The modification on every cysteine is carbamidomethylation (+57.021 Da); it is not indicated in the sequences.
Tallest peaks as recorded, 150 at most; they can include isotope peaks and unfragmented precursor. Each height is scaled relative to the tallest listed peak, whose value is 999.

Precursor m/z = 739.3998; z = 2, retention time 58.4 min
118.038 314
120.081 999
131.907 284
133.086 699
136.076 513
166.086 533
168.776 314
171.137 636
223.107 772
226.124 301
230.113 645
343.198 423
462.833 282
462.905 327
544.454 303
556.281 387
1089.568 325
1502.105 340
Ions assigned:
120.081,imm(F)
166.086,y1
223.107,y2
230.113,b3
343.198,b4
Peptide candidates:
  SAALAGTIIEGASLGF: probable
Chemical formula: C66H108N16O22
Precursor neutral mass: 1476.785 Da
Peptide ends: one end was not made by the enzyme

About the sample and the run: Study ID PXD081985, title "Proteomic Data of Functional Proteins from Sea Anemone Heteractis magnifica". Sample conditions: organism: Heteractis magnifica; material: tentacle tissue. Protease for the digest: trypsin. Mass spectrometer Q Exactive, fragmentation HCD.